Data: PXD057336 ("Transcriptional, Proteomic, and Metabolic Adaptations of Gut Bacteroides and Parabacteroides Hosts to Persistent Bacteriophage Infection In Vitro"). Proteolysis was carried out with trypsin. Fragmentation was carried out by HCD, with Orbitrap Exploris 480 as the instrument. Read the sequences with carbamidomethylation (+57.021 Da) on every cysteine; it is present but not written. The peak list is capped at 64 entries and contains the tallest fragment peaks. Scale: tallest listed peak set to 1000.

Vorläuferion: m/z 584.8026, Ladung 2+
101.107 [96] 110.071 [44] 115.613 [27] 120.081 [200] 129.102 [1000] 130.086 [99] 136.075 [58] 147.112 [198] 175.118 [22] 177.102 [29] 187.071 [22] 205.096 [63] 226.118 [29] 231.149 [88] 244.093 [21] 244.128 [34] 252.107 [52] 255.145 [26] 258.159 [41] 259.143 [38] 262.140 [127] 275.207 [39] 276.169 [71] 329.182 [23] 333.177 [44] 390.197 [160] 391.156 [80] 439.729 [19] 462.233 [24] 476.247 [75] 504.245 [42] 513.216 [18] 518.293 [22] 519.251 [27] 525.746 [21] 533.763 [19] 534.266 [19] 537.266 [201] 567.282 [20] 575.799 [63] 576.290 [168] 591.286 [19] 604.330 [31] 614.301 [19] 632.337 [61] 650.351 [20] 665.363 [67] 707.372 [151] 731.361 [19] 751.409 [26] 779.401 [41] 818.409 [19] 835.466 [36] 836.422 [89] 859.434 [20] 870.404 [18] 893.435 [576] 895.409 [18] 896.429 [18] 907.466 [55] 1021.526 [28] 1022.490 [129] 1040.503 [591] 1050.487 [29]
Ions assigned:
147.11  y1
262.14  y2
333.18  y3
390.20  y4
537.27  y5
650.35  y6
707.37  y7
893.44  y9
1040.50  y10
276.17  b2
462.23  b4
519.25  b5
632.34  b6
779.40  b7
836.42  b8
907.47  b9
1022.49  b10
129.10  y1-H2O
130.09  y1-NH3
244.13  y2-H2O
258.16  b2-H2O
259.14  b2-NH3
818.41  b8-H2O
101.11  a1
751.41  a7
575.80  precursor-H2O 2+
576.29  precursor-NH3 2+
177.10  internal FG-CO
187.07  internal GE
205.10  internal FG
244.09  internal GEG
120.08  immonium F
Proposed peptide: KFGEGIFGADK
Probability correct: 0.99
Mods: none
Elemental formula: C54H81N13O16
Theoretical neutral mass: 1167.5924 Da
Measured neutral mass: 1167.591 Da
Stretches of unproven order: G3-E4